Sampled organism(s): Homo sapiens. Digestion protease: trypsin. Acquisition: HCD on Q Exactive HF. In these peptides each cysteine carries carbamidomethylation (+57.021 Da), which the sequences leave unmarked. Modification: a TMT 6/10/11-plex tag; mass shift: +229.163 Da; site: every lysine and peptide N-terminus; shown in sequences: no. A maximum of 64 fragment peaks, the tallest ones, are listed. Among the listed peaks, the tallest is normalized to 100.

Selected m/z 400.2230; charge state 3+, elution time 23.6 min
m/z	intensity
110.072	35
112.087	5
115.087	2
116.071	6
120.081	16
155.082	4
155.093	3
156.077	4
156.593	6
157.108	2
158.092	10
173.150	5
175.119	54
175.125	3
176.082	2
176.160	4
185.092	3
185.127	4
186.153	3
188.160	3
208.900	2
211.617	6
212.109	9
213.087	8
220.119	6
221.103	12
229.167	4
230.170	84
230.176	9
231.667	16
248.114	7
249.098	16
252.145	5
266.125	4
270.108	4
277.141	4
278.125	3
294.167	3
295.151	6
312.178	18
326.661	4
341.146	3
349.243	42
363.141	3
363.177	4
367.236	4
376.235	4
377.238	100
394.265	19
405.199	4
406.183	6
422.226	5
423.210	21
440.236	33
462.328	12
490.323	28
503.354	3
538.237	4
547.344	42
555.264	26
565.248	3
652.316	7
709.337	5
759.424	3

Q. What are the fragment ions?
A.
m/z 110.07: H immonium
m/z 112.09: R-NH3 immonium
m/z 120.08: F immonium
m/z 155.08: internal GP
m/z 156.59: y2 2+
m/z 157.11: y1-H2O
m/z 158.09: y1-NH3
m/z 175.12: y1
m/z 185.09: internal PD-CO
m/z 212.11: y3-NH3 2+
m/z 213.09: internal PD
m/z 230.17: whole tag
m/z 266.13: internal QH
m/z 270.11: internal GPD
m/z 294.17: y2-H2O
m/z 295.15: y2-NH3
m/z 312.18: y2
m/z 326.66: y5 2+
m/z 341.15: internal PDQ
m/z 349.24: a1
m/z 377.24: b1
m/z 422.23: y3-H2O
m/z 423.21: y3-NH3
m/z 440.24: y3
m/z 462.33: a2
m/z 490.32: b2
m/z 538.24: y4-NH3
m/z 547.34: b3
m/z 555.26: y4
m/z 652.32: y5
m/z 709.34: y6
m/z 759.42: b5

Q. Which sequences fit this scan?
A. FIGPDQHR (99%)

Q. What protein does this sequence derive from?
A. Small ribosomal subunit protein mS39 (PTCD3, Q96EY7), residues 447 to 454.